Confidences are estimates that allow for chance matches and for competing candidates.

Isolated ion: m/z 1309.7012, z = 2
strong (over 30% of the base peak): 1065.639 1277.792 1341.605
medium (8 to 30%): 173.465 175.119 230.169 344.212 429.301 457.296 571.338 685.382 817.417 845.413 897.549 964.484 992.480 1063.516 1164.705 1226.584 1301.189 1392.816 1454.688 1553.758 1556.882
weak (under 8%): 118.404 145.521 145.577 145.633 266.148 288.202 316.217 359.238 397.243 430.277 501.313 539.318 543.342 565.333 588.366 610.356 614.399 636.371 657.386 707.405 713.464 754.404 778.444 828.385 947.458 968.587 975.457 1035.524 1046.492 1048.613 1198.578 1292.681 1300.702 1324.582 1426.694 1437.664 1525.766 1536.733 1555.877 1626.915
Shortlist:
- (tmt)-NLNNC(cam)FAYDLVPAPSVLAAALR - 99%
Molecular formula: C115[13C]4H189N30[15N]O33S
Calculated mass: 2617.3889 Da
Mass error: -0.4 ppm
Explained intensity: 93%
Backbone bonds with an ion: 20 of 21
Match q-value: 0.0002
Species: Chaetomium thermophilum
Neutral mass: 2617.388 Da
Fragment matches:
y1: 175.119
y2: 288.202
y3: 359.238
y4: 430.277
y5: 501.313
y6: 614.399
y7: 713.464
y9: 897.549
y10: 968.587
y11: 1065.639
y12: 1164.705
y13: 1277.792
y14: 1392.816
y15: 1555.877
y15++: 778.444
y16: 1626.915
b1: 344.212
b2: 457.296
b3: 571.338
b4: 685.382
b5: 845.413
b6: 992.480
b7: 1063.516
b8: 1226.584
b9: 1341.605
b10: 1454.688
b11: 1553.758
y11-NH3: 1048.613
b5-NH3: 828.385
b6-NH3: 975.457
b7-NH3: 1046.492
b9-NH3: 1324.582
b10-NH3: 1437.664
b11-NH3: 1536.733
a1: 316.217
a2: 429.301
a3: 543.342
a4: 657.386
a5: 817.417
a6: 964.484
a7: 1035.524
a8: 1198.578
a10: 1426.694
a11: 1525.766
p-H2O++: 1300.702
p-NH3++: 1301.189
int PAP: 266.148
int PSVL: 397.243
int PSVLAA: 539.318
int PAPSVL: 565.333
whole tag: 230.169
y15 13C: 1556.882

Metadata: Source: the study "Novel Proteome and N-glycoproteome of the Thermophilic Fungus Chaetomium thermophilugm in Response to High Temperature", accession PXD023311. The sample originates from Thermochaetoides thermophila. Sample details: strain: CGMCC 3.17990; material: mycelium; medium: CCM medium; time: 3 days growth; temperature: 30, 50 and 55 °C mixed in one TMT set; fraction: 9. Digestion of the proteins employed trypsin. Peptides were fragmented with HCD and the spectra were recorded on Q Exactive Plus.